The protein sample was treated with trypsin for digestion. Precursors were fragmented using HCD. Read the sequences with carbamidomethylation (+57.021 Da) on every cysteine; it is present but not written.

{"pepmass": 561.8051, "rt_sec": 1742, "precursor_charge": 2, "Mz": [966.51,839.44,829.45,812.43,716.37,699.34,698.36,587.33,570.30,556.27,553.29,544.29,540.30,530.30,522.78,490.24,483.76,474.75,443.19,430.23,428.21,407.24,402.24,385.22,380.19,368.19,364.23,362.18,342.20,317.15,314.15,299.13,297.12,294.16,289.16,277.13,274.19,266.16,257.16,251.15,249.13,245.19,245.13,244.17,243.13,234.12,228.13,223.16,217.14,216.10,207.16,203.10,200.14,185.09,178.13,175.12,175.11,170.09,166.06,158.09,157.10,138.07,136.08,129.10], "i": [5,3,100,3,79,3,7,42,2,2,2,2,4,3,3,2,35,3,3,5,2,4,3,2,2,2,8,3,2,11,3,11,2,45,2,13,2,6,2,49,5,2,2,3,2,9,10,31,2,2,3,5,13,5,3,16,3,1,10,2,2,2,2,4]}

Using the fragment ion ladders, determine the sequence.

The precursor sits at m/z 561.8051 with charge 2+, so the neutral mass is 1121.596 Da.

The y-ion series, read from the C-terminus, with a start of 19.018 (water plus a proton):
y1 175.12: +156.10 = R
y2 274.19: +99.07 = V
y4 530.30: +256.11 = a gap consistent with Q + Q
y5 587.33: +57.03 = G
y6 716.37: +129.04 = E
y7 829.45: +113.08 = L/I
y8 966.51: +137.06 = H
Spacing between the final y ion and MH+: 156.09 = a gap that fits R, or G + V (order open)

The b ladder begins at 1.007 (a proton) and is read from the N-terminus:
b ion 157.10: +156.09 = a gap that fits R, or G + V (order open)
b ion 294.16: +137.06 = H
b ion 407.24: +113.08 = L/I

From these steps alone: [156.09]HLEG[256.11]VR. L is written for L/I.

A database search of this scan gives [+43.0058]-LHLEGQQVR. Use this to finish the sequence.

Gap 156.09 -> [+43.0058]-L (156.090)
Gap 256.11 -> QQ (256.117)
Its calculated mass is 1121.594 Da, and the precursor gives 1121.596.

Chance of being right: 99%
Assigned peaks: y1 at 175.12, y2 at 274.19, y4 at 530.30, y5 at 587.33, y6 at 716.37, y7 at 829.45, y8 at 966.51, y8++ at 483.76, b1 at 157.10, b2 at 294.16, b3 at 407.24, y1-NH3 at 158.09, y2-NH3 at 257.16, y3-NH3 at 385.22, y5-NH3 at 570.30, y6-H2O at 698.36, y6-NH3 at 699.34, y7-NH3 at 812.43, a1 at 129.10, a2 at 266.16, p-NH3++ at 553.29, internal-QV-CO at 200.14, internal-HL-CO at 223.16, internal-QV at 228.13, internal-LE at 243.13, internal-HL at 251.15, internal-GQQ at 314.15, internal-HLE-H2O at 362.18, internal-HLE at 380.19, internal-LEGQ at 428.21, internal-EGQQ at 443.19